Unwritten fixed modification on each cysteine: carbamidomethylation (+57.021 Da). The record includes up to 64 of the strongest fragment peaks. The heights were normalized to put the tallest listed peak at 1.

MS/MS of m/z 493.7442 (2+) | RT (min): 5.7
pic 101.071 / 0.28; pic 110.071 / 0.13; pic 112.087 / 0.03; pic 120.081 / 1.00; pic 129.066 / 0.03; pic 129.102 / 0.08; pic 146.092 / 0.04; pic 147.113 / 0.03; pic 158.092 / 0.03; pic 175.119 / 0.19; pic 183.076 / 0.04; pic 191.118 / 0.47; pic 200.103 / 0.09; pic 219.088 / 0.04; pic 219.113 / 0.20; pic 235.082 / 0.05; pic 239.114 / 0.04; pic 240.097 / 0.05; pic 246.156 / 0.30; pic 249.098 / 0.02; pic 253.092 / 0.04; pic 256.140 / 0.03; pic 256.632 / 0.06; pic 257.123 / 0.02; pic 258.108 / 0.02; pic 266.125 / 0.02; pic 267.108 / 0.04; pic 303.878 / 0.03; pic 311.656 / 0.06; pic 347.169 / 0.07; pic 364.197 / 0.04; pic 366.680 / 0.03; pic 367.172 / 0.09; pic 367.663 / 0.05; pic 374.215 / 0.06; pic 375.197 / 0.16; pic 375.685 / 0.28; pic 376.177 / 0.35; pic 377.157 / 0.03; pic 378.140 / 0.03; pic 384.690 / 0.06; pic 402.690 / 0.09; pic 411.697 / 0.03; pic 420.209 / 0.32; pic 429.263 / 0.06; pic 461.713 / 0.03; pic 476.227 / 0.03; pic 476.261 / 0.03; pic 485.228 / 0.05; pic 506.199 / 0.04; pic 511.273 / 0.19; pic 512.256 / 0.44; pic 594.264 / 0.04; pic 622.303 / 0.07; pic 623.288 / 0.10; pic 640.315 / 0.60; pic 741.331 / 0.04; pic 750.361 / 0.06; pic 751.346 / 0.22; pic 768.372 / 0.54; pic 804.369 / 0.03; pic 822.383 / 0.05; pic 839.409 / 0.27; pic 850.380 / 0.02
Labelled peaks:
175.119,y1 +R
246.156,y2 +A
375.197,y3 +Q[Deamidated]
512.256,y4 +H
256.632,y4++
640.315,y5 +Q
768.372,y6 +Q
384.690,y6++
839.409,y7 +A
420.209,y7++
219.113,b2 +FA
347.169,b3 +Q
741.331,b6 +QHQ[Deamidated]
158.092,y1-NH3
623.288,y5-NH3
751.346,y6-NH3
376.177,y6-NH3++
822.383,y7-NH3
411.697,y7-NH3++
191.118,a2
485.228,p-NH3++
200.103,AQ internal
239.114,HQ[Deamidated]-CO internal
257.123,QQ internal
266.125,QH internal
267.108,HQ[Deamidated] internal
101.071,imm. Q
110.071,imm. H
112.087,imm. R-NH3
120.081,imm. F
Peptide call: FAQQHQ[Deamidated]AR
Match probability: 90%
Lower-ranked matches: FAQQ[Deamidated]HQAR [10%]
Same sequence; the site is what is uncertain.
PTMs: deamidation on Q6; Formula: C42H63N15O13; Calculated monoisotopic mass: 985.4730 Da; Share of listed intensity explained: 77%; Cleavages seen: 7 of 7; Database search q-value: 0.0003; Order taken from the database: none

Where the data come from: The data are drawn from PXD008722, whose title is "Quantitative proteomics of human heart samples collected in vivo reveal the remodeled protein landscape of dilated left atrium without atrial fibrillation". organism=Homo sapiens. Recorded for this sample: material: right atrium biopsy; clinical group: mitral valve regurgitation; fraction: 10. Peptides were generated by digestion with trypsin. The mass spectrometer used was Q Exactive, with HCD as the fragmentation method.